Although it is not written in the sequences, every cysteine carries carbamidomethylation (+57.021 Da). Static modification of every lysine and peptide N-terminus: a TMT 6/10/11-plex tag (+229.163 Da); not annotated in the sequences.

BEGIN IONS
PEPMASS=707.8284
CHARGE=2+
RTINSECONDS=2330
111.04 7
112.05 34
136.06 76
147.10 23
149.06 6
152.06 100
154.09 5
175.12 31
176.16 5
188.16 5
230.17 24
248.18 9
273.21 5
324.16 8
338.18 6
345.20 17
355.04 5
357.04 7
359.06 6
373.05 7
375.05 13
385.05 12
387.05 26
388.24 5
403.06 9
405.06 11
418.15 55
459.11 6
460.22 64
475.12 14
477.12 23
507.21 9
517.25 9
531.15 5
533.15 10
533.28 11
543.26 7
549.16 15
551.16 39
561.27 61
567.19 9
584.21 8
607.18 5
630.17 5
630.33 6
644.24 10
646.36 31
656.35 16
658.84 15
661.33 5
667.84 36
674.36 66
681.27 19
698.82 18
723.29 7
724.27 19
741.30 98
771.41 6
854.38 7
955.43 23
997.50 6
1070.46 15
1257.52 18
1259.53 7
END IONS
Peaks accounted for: y1 (175.12); y2 (418.15); y4 (644.24); y5 (741.30); y6 (854.38); y7 (955.43); y8 (1070.46); b1 (345.20); b2 (460.22); b3 (561.27); b4 (674.36); b5 (771.41); b7 (997.50); y5-H2O (723.29); y5-NH3 (724.27); b3-H2O (543.26); b4-H2O (656.35); a3 (533.28); a4 (646.36); p-H3PO4++ (658.84); p-H2O++ (698.82); int PPE (324.16); int PPEY[+79.9663] (567.19); intact tag (230.17)
Suggested sequence: DDTIPPEY[+79.9663]R [very strong, 99%]
PTMs: phosphorylation on Y8
Bond coverage: 7 of 8
From protein: Calpastatin (CAST, P20810)
Order taken from the database: P6-E7

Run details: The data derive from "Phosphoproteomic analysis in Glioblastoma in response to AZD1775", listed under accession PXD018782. Sample origin: Homo sapiens. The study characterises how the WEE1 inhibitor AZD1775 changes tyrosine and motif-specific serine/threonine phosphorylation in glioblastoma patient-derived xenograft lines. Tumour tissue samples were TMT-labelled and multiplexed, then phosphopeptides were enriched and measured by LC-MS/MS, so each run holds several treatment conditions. Sample details: strain: patient-derived xenograft line GBM22; material: glioblastoma xenograft tumour tissue; health: glioblastoma; method: TMT6plex labelling. The peptides come from proteins digested with trypsin. Dissociation method: HCD.